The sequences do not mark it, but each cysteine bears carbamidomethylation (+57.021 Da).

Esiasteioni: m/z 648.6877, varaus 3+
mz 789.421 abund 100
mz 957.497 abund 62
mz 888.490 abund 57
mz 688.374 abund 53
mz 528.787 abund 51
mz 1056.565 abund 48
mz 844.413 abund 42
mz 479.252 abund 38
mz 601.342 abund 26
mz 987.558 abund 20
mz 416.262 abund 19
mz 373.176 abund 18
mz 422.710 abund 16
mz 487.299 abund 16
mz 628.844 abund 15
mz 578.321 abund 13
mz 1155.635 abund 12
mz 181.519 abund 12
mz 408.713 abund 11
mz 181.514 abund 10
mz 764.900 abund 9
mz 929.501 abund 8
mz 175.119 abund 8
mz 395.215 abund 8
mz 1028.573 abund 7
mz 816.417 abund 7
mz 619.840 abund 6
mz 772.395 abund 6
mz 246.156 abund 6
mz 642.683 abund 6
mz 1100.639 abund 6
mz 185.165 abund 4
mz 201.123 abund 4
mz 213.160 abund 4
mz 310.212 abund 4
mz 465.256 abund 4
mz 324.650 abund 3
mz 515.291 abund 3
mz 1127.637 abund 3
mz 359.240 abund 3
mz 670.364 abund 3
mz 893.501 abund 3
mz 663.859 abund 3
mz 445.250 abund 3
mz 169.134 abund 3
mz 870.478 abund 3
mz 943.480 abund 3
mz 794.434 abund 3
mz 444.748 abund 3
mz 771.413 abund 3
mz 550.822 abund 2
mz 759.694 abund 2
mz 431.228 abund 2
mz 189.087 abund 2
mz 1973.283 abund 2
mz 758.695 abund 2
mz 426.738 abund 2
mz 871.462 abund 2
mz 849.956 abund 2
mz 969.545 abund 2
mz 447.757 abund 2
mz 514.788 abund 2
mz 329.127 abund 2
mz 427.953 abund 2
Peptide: YRPCAPVLVVTSNAGLAR
ID confidence: 0.99
Other contenders: n/a
Mods: only the fixed ones | Error: +0.1 ppm | Intensity explained: 91% | Bond coverage: 13 of 17 | Species: Chlamydomonas reinhardtii | Measured neutral mass: 1943.041 Da | Order not shown by the fragments: Y1-A5
Peak assignments: 175.119 (y1), 246.156 (y2), 359.240 (y3), 416.262 (y4), 487.299 (y5), 601.342 (y6), 688.374 (y7), 789.421 (y8), 395.215 (y8++), 888.490 (y9), 444.748 (y9++), 987.558 (y10), 1100.639 (y11), 550.822 (y11++), 324.650 (b5++), 373.176 (b6++), 844.413 (b7), 422.710 (b7++), 957.497 (b8), 479.252 (b8++), 1056.565 (b9), 528.787 (b9++), 1155.635 (b10), 578.321 (b10++), 628.844 (b11++), 764.900 (b14++), 849.956 (b16++), 670.364 (y7-H2O), 771.413 (y8-H2O), 772.395 (y8-NH3), 870.478 (y9-H2O), 871.462 (y9-NH3), 969.545 (y10-H2O), 619.840 (b11-H2O++), 816.417 (a7), 929.501 (a8), 1028.573 (a9), 1127.637 (a10), 642.683 (p-H2O+++), 185.165 (VL-CO internal), 189.087 (TS internal), 201.123 (VT internal), 213.160 (VL internal), 310.212 (PVL internal), 329.127 (PCA internal)

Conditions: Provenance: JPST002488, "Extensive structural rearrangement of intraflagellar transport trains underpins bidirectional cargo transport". The biological material was derived from Chlamydomonas reinhardtii. The enzyme used for digestion was trypsin. The instrument in this experiment was Orbitrap Eclipse.